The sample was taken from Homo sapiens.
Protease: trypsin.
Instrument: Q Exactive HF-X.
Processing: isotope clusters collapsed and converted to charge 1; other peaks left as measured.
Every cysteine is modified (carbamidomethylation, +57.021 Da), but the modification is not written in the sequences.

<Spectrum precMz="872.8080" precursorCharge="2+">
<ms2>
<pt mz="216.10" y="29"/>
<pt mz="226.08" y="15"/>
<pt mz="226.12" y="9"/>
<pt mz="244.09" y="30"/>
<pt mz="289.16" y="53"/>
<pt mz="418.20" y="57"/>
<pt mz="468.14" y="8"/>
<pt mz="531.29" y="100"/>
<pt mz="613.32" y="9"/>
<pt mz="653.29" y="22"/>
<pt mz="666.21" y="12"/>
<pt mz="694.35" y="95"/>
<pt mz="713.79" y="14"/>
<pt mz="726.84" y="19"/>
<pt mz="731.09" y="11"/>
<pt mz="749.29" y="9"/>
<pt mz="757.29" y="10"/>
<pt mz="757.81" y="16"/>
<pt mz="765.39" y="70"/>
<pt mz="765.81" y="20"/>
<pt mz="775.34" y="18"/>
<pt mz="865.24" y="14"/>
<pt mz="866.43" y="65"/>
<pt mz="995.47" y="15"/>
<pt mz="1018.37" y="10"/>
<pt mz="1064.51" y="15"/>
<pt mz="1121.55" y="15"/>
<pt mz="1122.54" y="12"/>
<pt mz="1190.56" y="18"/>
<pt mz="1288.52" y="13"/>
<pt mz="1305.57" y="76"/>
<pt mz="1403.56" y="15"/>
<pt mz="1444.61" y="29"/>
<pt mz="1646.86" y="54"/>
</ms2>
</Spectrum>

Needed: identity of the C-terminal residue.
Residue: arginine (R).

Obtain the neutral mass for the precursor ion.
The m/z less the proton mass (1.00728), all multiplied by 2, is 1743.601 Da.

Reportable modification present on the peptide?
Yes; phosphorylation on S4 and phosphorylation on S6.

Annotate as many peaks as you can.
289.16,y_2
418.20,y_3
531.29,y_4
694.35,y_5
765.39,y_6
866.43,y_7
995.47,y_8
244.09,b_2
1064.51,y_9-H3PO4
1288.52,y_11-H3PO4
1403.56,y_12-H3PO4
226.08,b_2-H2O
216.10,a_2

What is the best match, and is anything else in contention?
* NEDS[Phospho]GS[Phospho]ETAYLENR (prob. 0.99)

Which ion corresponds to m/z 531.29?
The peak at m/z 531.29 comes from y_4, that is, the last 4 residues (LENR), charge 1+.

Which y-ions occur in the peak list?
y2, y3, y4, y5, y6, y7 and y8.